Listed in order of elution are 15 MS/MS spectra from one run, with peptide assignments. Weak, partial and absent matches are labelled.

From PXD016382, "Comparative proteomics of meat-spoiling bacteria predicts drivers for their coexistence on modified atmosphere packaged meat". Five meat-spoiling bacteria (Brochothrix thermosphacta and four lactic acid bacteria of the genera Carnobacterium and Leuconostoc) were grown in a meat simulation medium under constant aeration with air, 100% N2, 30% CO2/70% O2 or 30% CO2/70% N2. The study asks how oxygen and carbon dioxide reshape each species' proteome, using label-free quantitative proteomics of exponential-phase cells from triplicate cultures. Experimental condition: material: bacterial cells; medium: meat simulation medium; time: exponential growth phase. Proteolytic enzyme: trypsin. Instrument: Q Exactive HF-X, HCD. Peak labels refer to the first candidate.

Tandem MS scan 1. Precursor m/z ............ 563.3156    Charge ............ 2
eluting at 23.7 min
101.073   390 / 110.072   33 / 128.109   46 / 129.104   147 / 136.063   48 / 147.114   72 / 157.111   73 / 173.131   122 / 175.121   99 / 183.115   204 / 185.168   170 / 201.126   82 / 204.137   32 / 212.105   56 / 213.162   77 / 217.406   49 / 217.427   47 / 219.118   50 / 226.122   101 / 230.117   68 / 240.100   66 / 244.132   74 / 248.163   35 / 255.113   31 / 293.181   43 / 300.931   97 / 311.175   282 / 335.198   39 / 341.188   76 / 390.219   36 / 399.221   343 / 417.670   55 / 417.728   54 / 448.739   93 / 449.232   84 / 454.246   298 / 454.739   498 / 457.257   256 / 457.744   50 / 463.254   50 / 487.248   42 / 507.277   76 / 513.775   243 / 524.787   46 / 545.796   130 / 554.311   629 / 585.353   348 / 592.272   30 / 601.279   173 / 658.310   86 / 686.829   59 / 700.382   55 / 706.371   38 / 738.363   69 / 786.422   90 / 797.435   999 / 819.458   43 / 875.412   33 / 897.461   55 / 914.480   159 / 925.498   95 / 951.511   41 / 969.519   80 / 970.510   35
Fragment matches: none made
First choice: unassigned

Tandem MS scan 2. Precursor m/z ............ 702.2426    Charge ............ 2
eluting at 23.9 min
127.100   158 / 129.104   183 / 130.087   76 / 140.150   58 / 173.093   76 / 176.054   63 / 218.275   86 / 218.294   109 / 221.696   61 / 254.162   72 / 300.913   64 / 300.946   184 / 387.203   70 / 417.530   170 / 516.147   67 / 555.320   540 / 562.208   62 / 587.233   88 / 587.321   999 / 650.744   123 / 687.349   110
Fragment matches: none made
First choice: no peptide assigned

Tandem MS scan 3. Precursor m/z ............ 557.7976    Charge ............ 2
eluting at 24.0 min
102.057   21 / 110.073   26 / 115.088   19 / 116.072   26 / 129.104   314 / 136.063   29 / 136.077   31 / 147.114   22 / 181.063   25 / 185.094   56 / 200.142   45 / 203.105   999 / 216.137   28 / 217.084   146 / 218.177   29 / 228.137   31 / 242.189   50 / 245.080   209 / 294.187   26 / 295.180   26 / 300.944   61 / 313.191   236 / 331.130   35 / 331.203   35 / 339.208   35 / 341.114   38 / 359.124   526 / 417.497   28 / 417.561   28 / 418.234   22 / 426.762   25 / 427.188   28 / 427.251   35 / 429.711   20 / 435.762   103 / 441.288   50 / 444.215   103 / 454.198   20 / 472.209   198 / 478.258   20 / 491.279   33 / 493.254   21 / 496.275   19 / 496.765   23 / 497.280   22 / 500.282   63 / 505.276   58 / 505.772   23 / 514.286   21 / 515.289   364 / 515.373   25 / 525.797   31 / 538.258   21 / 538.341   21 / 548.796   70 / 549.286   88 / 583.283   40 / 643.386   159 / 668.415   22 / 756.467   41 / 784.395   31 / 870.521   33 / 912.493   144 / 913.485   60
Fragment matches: none made
First choice: not identified

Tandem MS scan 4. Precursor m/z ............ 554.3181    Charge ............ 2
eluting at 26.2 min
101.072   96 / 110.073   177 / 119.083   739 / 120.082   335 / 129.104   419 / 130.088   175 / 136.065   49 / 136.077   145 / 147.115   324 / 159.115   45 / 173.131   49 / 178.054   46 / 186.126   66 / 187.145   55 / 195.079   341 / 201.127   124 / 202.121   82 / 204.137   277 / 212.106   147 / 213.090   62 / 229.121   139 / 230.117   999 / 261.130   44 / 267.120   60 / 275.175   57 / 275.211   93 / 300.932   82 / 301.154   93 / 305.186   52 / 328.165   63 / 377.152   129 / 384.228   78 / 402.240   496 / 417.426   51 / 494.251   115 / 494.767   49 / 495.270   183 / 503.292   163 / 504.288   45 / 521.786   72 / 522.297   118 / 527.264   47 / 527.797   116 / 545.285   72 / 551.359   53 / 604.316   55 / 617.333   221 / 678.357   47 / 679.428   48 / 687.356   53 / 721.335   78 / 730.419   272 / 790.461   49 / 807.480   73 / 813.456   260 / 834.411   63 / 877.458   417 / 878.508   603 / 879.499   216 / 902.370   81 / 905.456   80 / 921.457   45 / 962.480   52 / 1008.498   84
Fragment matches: 147.115: y1 | 275.211: y2 | 551.359: y4 | 679.428: y5 | 807.480: y6 | 230.117: b2 | 301.154: b3 | 129.104: y1-H2O | 130.088: y1-NH3 | 790.461: y6-NH3 | 212.106: b2-H2O | 213.090: b2-NH3 | 202.121: a2 | 328.165: internal QAQ | 101.072: imm Q | 136.077: imm Y
First choice: TQAQQYLKK
Probability: 85%
Modifications: none; Precursor error: +11.9 ppm; Species: Leuconostoc gelidum; Order not fixed by the main ion series: T1-Q2, Y6-L7
Probably co-isolated: TQM(ox)LNTPTGK [z=2] - 204.137: y2 | 305.186: y3 | 377.152: b3 | 402.240: y4 | 503.292: y5 | 617.333: y6 | 730.419: y7 | 877.458: y8

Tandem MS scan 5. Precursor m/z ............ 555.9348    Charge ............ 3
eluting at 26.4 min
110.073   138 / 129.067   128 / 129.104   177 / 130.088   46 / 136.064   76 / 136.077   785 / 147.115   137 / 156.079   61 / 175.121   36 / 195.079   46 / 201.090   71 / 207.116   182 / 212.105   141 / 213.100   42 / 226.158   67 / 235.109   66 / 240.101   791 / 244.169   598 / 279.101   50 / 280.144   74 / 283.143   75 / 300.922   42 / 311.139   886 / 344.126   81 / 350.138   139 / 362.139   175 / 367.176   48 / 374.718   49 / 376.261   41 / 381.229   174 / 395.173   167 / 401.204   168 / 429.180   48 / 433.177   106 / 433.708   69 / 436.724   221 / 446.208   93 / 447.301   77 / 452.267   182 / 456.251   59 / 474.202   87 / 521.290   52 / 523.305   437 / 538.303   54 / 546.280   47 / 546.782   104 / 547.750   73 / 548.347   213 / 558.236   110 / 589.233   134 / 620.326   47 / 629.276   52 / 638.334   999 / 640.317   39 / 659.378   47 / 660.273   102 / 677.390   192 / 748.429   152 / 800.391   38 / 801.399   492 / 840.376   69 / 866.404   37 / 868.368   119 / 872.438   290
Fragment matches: none made
First choice: no confident match

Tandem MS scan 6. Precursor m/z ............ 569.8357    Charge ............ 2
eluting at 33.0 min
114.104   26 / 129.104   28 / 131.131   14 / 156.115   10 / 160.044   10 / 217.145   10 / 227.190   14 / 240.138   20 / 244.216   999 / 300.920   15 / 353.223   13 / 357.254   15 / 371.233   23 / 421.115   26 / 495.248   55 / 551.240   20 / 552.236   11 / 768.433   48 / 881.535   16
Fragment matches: 357.254: y3 | 768.433: y7 | 371.233: b3 | 240.138: b2-H2O | 353.223: b3-H2O
First choice: EKLPNAEPLK
Probability: 40%

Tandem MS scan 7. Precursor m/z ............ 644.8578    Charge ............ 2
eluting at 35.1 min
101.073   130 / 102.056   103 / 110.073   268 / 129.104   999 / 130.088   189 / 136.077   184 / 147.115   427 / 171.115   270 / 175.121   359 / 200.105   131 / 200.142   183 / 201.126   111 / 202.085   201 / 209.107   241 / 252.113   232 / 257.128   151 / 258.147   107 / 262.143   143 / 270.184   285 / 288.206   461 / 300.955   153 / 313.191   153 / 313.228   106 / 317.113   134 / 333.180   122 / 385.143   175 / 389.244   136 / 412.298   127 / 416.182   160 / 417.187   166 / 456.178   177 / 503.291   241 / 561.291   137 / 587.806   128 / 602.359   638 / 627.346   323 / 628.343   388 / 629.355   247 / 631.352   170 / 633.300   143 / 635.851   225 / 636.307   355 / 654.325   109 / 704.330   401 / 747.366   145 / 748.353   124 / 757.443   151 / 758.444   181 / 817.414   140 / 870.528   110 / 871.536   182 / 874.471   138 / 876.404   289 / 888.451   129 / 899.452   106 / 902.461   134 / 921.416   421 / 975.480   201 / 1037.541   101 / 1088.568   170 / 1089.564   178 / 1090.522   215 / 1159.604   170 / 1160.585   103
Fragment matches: 147.115: y1 | 389.244: y3 | 561.291: y5 | 747.366: y7 | 876.404: y8 | 975.480: y9 | 1088.568: y10 | 1159.604: y11 | 200.142: b2 | 313.228: b3 | 412.298: b4 | 899.452: b9 | 129.104: y1-H2O | 130.088: y1-NH3 | 258.147: y2-H2O | 102.056: imm E | 1089.564: y10 iso1
First choice: KALVEADGDLEK picked at isotope +1
Probability: 90%
Modifications: none; Order not fixed by the main ion series: A6-D7, G8-D9, L10-E11

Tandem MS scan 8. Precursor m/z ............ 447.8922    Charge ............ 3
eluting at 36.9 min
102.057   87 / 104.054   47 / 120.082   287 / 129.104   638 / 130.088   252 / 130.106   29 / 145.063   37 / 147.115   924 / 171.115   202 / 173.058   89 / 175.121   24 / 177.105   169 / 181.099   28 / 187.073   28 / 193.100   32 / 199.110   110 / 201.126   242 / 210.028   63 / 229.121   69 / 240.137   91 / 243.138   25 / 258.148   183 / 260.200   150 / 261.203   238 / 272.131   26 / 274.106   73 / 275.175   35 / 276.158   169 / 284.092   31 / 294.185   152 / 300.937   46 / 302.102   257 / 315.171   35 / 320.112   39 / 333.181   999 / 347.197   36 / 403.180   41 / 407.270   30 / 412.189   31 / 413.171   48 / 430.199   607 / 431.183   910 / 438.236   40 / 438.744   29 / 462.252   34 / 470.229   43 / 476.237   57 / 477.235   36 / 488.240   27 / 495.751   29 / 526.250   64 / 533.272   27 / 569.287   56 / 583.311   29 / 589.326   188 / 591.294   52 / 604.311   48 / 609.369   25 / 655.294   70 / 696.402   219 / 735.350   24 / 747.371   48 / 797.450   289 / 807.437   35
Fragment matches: none made
First choice: no reliable match

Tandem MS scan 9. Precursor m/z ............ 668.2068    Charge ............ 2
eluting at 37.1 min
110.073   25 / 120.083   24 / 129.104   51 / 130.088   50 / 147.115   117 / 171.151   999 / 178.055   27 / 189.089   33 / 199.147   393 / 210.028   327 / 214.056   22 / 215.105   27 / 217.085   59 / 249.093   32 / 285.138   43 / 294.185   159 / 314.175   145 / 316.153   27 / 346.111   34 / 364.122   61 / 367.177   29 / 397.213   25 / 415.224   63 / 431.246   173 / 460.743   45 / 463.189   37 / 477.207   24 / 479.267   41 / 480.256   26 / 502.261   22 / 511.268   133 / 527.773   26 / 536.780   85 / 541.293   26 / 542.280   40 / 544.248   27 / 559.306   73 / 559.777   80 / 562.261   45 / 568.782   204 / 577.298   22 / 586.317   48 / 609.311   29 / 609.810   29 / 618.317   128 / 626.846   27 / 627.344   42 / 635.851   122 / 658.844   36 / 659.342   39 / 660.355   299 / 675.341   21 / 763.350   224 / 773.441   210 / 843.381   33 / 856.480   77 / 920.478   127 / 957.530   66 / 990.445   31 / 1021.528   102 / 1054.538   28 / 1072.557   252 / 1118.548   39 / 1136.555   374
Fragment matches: none made
First choice: unidentified

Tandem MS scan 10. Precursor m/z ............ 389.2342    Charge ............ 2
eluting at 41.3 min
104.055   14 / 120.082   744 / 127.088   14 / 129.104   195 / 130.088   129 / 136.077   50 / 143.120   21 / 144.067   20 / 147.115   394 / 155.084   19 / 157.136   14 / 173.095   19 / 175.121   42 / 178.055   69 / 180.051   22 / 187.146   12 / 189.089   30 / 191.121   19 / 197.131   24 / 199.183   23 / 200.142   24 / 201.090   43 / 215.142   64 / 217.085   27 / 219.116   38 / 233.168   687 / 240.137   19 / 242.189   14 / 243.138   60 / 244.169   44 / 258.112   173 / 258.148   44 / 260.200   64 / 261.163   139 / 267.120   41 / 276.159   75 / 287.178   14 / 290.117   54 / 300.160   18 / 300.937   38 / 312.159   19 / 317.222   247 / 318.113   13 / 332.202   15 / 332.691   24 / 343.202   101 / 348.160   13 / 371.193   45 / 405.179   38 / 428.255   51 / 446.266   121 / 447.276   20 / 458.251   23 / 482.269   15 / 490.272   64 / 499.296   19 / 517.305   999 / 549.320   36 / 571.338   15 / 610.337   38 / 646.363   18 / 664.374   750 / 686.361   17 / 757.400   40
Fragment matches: 147.115: y1 | 260.200: y2 | 317.222: y3 | 446.266: y4 | 517.305: y5 | 664.374: y6 | 332.691: y6²⁺ | 261.163: b2 | 332.202: b3 | 129.104: y1-H2O | 130.088: y1-NH3 | 242.189: y2-H2O | 428.255: y4-H2O | 499.296: y5-H2O | 646.363: y6-H2O | 233.168: a2 | 173.095: internal AE-CO | 191.121: internal FA-CO | 201.090: internal AE | 219.116: internal FA | 258.112: internal AEG | 300.160: internal EGL | 348.160: internal FAE | 405.179: internal FAEG | 120.082: imm F
First choice: LFAEGLK
Probability: 95%
Modifications: none; Precursor error: +13.6 ppm; Order not fixed by the main ion series: none

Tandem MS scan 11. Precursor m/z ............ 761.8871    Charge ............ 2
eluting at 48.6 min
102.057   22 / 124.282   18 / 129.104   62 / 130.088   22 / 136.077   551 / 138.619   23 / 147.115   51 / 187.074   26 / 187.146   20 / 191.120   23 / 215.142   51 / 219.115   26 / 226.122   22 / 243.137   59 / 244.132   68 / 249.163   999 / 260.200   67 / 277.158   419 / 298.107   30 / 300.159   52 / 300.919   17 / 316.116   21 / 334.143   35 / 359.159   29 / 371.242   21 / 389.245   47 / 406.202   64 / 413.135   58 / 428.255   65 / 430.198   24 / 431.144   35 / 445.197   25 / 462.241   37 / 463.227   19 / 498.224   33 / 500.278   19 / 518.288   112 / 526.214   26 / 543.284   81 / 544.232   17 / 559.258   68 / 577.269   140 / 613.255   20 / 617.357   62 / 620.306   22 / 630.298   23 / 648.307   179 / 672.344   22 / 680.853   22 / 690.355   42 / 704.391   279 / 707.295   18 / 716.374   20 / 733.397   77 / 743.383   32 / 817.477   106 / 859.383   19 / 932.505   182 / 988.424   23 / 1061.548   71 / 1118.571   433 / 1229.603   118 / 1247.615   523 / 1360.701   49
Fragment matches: none made
First choice: no confident match

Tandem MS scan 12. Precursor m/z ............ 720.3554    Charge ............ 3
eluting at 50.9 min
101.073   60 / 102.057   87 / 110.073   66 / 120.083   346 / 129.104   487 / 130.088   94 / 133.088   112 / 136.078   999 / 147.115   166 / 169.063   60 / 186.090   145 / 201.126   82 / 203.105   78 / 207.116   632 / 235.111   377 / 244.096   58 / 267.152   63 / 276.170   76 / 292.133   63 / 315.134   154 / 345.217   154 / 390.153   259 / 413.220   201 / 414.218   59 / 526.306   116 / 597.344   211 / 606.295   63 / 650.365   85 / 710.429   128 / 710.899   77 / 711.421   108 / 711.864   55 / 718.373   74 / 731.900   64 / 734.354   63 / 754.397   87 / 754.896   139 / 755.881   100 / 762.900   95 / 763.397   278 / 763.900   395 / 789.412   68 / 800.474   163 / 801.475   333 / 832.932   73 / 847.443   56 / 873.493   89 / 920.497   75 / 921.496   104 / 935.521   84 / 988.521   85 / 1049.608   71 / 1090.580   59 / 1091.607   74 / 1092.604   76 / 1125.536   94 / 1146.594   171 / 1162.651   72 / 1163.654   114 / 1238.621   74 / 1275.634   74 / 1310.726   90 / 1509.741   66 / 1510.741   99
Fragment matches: none made
First choice: unknown

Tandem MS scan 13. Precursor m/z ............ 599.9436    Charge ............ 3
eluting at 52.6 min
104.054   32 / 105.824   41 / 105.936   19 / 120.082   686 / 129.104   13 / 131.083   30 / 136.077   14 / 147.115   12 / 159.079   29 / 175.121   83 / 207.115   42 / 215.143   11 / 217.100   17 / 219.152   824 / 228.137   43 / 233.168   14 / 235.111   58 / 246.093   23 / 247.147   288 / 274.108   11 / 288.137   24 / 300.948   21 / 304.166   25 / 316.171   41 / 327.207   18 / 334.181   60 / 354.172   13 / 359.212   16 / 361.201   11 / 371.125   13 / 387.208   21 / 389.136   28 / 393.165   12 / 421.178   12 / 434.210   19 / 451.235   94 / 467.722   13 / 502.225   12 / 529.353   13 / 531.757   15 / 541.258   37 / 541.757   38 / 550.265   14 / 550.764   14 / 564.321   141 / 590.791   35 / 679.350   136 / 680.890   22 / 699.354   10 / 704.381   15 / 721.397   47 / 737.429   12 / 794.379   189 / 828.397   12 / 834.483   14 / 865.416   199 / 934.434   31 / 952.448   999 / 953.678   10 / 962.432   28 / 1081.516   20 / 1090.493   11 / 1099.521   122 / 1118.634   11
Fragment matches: 147.115: y1 | 207.115: y3²⁺ | 699.354: y6 | 828.397: y7 | 1090.493: y9 | 246.093: b2 | 393.165: b3 | 129.104: y1-H2O | 104.054: imm M | 120.082: imm F
First choice: MNFIAMDFETANHEK
Probability: 75%
Probably co-isolated: VFSADDIFER [z=2] - 175.121: y1 | 247.147: b2 | 304.166: y2 | 334.181: b3 | 451.235: y3 | 564.321: y4 | 679.350: y5 | 794.379: y6 | 865.416: y7 | 952.448: y8 | 1099.521: y9

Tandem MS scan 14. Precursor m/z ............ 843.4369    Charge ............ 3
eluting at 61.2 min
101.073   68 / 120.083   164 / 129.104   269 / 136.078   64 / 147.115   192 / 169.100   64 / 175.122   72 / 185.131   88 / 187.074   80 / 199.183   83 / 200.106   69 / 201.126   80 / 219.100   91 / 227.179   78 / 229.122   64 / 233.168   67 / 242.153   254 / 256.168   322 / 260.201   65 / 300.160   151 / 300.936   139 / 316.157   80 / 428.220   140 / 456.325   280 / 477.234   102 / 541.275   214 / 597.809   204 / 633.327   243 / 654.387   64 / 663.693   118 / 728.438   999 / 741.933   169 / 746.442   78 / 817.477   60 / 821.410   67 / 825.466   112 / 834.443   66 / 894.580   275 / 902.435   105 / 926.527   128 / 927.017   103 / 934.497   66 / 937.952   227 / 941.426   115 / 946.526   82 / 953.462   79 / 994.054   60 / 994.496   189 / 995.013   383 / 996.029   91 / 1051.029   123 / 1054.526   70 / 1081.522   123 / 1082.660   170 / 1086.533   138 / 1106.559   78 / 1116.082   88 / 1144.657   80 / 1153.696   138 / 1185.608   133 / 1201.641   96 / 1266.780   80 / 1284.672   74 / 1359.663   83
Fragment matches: 147.115: y1 | 941.426: y8 | 1054.526: y9 | 1359.663: y12 | 902.435: y16²⁺ | 937.952: y17²⁺ | 994.496: y18²⁺ | 1051.029: y19²⁺ | 187.074: b2 | 300.160: b3 | 428.220: b4 | 654.387: b6 | 129.104: y1-H2O | 1106.559: y20-NH3²⁺ | 101.073: imm Q | 120.083: imm F
First choice: ADIQLIATDLDGTFLSDDKSFDK
Probability: 90%
Modifications: none; Precursor error: +22.1 ppm; Species: Leuconostoc gelidum; Order not fixed by the main ion series: A1-D2, T8-D11, G12-F14, S16-D22

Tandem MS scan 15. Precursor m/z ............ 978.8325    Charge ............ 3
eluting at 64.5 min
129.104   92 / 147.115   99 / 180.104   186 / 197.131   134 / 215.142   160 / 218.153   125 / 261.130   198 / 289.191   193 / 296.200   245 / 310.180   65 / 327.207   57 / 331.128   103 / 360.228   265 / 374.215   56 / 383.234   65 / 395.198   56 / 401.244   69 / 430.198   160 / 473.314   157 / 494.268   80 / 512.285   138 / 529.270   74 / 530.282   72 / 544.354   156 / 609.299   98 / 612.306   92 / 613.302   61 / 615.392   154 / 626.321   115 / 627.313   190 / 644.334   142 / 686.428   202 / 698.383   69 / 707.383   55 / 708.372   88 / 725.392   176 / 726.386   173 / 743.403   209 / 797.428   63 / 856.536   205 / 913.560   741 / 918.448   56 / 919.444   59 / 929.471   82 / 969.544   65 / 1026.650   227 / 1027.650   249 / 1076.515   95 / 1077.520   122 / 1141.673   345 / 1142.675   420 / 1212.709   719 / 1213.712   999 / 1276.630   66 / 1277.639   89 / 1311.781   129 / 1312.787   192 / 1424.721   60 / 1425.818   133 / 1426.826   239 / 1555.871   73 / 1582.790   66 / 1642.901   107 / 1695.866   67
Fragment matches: none made
First choice: no peptide assigned